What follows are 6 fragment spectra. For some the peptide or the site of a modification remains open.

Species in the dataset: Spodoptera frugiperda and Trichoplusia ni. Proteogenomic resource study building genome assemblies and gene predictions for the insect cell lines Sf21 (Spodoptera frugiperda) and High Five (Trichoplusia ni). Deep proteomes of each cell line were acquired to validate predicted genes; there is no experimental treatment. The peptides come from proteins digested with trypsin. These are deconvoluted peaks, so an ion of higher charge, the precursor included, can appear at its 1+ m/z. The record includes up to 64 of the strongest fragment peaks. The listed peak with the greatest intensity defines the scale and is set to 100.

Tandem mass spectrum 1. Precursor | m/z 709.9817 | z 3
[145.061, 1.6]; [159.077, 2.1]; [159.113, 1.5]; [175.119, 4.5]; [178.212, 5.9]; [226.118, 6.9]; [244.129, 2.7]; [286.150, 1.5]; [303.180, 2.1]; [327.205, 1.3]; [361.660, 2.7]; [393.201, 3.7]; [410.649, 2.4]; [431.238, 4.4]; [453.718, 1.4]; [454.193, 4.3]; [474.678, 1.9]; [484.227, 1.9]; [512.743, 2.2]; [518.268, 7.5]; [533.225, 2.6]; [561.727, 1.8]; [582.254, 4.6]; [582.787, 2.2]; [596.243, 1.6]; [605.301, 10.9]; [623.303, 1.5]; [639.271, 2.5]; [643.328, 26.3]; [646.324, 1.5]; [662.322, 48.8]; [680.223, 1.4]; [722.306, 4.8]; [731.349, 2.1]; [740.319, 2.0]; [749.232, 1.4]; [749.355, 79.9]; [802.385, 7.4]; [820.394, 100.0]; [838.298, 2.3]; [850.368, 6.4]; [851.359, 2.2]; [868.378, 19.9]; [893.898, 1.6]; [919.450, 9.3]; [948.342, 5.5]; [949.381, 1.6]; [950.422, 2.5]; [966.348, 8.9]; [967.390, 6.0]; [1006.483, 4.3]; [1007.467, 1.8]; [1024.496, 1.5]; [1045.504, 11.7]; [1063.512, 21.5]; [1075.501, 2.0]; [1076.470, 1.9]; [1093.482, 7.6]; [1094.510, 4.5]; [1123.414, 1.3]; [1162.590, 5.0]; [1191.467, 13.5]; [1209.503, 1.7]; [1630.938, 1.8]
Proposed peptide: S(ph)PTADQGTQVGSVASGSSQQR (90%); alternatively SPT(ph)ADQGTQVGSVASGSSQQR (5%)
Modified residues: phosphorylation on S1
Explained intensity: 78%
Bonds covered: 14 of 20
Neutral mass: 2126.923 Da
Stretches of unproven order: S1-Q6, G7-T8
Peak annotations (first sequence): 145.061 [int(GS)] | 159.077 [int(GT)] | 175.119 [y1] | 226.118 [int(VGS-18)] | 244.129 [int(VGS)] | 286.150 [y2-17] | 303.180 [y2] | 431.238 [y3] | 454.193 [b5-98] | 518.268 [y4] | 582.254 [b6-98] | 605.301 [y5] | 639.271 [b7-98] | 662.322 [y6] | 680.223 [b6] | 731.349 [y7-18] | 740.319 [b8-98] | 749.355 [y7] | 802.385 [y8-18] | 820.394 [y8] | 838.298 [b8] | 868.378 [b9-98] | 919.450 [y9] | 948.342 [b9-18] | 966.348 [b9] | 1006.483 [y10] | 1045.504 [y11-18] | 1063.512 [y11] | 1162.590 [y12] | 1191.467 [b12-18]

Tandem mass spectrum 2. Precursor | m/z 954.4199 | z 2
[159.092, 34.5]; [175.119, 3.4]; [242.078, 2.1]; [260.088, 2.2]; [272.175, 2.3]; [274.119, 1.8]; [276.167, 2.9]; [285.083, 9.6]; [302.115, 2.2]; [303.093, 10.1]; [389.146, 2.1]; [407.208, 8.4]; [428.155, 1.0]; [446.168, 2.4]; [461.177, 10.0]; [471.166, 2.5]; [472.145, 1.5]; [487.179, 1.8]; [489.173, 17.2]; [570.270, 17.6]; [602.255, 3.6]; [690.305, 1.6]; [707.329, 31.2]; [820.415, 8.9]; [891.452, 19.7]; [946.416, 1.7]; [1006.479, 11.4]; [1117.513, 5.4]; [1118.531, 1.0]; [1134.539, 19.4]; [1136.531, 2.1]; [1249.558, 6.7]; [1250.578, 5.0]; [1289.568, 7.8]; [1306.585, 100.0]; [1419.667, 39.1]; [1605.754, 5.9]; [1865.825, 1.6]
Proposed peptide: (carb)-GSDWLGDQDAIHYMTR (80%)
Neutral mass: 1906.825 Da
Peak annotations: 159.092 [W immonium] | 175.119 [y1] | 274.119 [int(DW-28)] | 276.167 [y2] | 285.083 [b3-18] | 302.115 [int(DW)] | 303.093 [b3] | 389.146 [int(SDW)] | 407.208 [y3] | 461.177 [a4] | 471.166 [b4-18] | 489.173 [b4] | 570.270 [y4] | 602.255 [b5] | 690.305 [y5-17] | 707.329 [y5] | 820.415 [y6] | 891.452 [y7] | 1006.479 [y8] | 1117.513 [y9-17] | 1134.539 [y9] | 1249.558 [y10] | 1289.568 [y11-17] | 1306.585 [y11] | 1419.667 [y12] | 1605.754 [y13]

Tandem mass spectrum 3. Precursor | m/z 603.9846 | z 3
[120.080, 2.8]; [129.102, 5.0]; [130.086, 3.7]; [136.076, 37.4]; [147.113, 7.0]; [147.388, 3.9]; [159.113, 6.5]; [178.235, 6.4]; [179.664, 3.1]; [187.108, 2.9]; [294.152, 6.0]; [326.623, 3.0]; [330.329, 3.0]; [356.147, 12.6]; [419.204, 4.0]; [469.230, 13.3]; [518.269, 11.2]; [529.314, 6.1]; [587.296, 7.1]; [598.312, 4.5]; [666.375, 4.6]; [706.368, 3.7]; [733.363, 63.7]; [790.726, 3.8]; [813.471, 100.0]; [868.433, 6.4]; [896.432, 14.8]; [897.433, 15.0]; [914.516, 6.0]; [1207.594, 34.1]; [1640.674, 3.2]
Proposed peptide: RFDVSQYTPEEIVVK (90%)
Modified residues: none
Explained intensity: 82%
Bonds covered: 6 of 14
Neutral mass: 1808.932 Da
Stretches of unproven order: R1-D3, S5-Q6, P9-V14
Peak annotations: 120.080 [F immonium] | 129.102 [y1-18] | 130.086 [y1-17] | 136.076 [Y immonium] | 147.113 [y1] | 159.113 [int(VS-28)] | 187.108 [int(VS)] | 294.152 [b5-18(2+)] | 356.147 [int(PEE)] | 419.204 [b3] | 469.230 [int(PEEI)] | 518.269 [b4] | 587.296 [b5-18] | 598.312 [precursor-17(3+)] | 733.363 [b6] | 813.471 [y7] | 868.433 [a7] | 896.432 [b7] | 897.433 [b7 13C] | 914.516 [y8]

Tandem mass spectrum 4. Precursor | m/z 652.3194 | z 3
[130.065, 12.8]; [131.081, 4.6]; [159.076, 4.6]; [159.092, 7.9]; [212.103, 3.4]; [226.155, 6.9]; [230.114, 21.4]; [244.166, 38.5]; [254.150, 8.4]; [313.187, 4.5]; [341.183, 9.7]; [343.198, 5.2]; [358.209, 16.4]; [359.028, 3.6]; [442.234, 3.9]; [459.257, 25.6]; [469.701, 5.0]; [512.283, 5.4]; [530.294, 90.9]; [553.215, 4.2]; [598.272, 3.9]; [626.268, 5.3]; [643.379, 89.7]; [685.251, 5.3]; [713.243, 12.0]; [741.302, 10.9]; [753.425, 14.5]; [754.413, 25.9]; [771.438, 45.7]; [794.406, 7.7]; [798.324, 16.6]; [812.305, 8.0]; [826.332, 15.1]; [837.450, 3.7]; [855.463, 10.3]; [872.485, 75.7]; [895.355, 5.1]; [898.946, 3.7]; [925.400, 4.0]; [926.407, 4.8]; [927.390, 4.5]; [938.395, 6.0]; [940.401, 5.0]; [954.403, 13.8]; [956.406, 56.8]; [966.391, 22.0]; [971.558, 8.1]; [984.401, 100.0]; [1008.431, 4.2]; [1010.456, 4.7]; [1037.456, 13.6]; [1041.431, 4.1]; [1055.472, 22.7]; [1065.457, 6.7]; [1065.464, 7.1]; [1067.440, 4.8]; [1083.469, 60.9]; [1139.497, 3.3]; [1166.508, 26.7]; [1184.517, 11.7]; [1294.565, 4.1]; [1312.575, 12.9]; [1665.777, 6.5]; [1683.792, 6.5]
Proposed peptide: GTLC(cam)GHN(deam)GWVTQIATNPK (98%)
Modified residues: carbamidomethylation on C4 and deamidation on N7
Explained intensity: 84%
Bonds covered: 13 of 17
Neutral mass: 1953.936 Da
Stretches of unproven order: G1-T2, C4-H6, P17-K18
Peak annotations: 131.081 [a2] | 159.076 [b2] | 159.092 [W immonium] | 212.103 [int(NP)] | 226.155 [y2-18] | 230.114 [int(TQ)] | 244.166 [y2] | 254.150 [b3-18] | 313.187 [y6-18(2+)] | 341.183 [y3-17] | 343.198 [int(TQI)] | 358.209 [y3] | 442.234 [y4-17] | 459.257 [y4] | 512.283 [y5-18] | 530.294 [y5] | 626.268 [b6] | 643.379 [y6] | 741.302 [b7] | 753.425 [y7-18] | 754.413 [y7-17] | 771.438 [y7] | 798.324 [b8] | 855.463 [y8-17] | 872.485 [y8] | 898.946 [y16(2+)] | 956.406 [a9] | 966.391 [b9-18] | 971.558 [y9] | 984.401 [b9] | 1055.472 [a10] | 1065.457 [b10-18] | 1083.469 [b10] | 1166.508 [b11-18] | 1184.517 [b11] | 1294.565 [b12-18] | 1312.575 [b12] | 1665.777 [y15-18] | 1683.792 [y15]

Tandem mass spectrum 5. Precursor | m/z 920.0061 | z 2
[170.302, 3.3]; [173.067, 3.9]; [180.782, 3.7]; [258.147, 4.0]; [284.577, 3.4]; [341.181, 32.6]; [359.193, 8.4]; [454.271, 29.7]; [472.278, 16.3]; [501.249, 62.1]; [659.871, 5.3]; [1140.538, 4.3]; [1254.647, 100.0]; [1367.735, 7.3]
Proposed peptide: SGITIIPLLSQSQPPC(cam)K (90%)
Modified residues: carbamidomethylation on C16
Explained intensity: 92%
Bonds covered: 5 of 16
Neutral mass: 1837.998 Da
Stretches of unproven order: S1-I3, P7-Q13, P14-K17
Peak annotations: 258.147 [b3] | 341.181 [b4-18] | 359.193 [b4] | 454.271 [b5-18] | 472.278 [b5] | 501.249 [y4] | 1254.647 [y11] | 1367.735 [y12]

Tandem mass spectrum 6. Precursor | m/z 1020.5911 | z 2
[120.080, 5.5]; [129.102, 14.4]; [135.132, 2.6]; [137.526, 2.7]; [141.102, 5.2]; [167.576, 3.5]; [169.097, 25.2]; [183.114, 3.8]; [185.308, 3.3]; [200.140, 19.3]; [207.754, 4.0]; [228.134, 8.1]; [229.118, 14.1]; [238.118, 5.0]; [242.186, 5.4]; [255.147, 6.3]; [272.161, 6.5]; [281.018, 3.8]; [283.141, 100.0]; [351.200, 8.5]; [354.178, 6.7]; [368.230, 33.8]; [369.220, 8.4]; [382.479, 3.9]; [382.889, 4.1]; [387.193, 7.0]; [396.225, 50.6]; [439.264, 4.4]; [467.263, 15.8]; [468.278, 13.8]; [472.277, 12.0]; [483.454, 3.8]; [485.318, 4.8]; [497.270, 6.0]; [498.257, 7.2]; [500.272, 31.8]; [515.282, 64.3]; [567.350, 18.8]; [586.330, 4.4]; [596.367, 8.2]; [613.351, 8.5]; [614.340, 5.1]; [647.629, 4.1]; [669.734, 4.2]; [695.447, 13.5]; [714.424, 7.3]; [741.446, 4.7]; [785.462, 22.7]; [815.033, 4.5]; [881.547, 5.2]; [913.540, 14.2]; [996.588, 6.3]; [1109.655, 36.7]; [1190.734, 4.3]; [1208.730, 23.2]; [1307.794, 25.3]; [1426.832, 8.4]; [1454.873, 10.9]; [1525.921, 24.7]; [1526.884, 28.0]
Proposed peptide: VETGILKPGTIVVFAPANIT (99%)
Modified residues: none
Explained intensity: 59%
Bonds covered: 11 of 19
Neutral mass: 2039.168 Da
Stretches of unproven order: V1-E2, T3-G4, P8-T10, P16-T20
Peak annotations: 120.080 [F immonium] | 229.118 [b2] | 272.161 [int(TGI)] | 283.141 [int(PAN)] | 354.178 [int(APAN)] | 387.193 [b4] | 396.225 [int(PANI)] | 472.277 [a5] | 497.270 [y5-18] | 498.257 [y5-17] | 500.272 [b5] | 515.282 [y5] | 567.350 [int(PGTIVV)] | 586.330 [y6] | 613.351 [b6] | 714.424 [y14(2+)] | 741.446 [b7] | 996.588 [b10] | 1109.655 [b11] | 1190.734 [b12-18] | 1208.730 [b12] | 1307.794 [b13] | 1454.873 [b14] | 1525.921 [b15]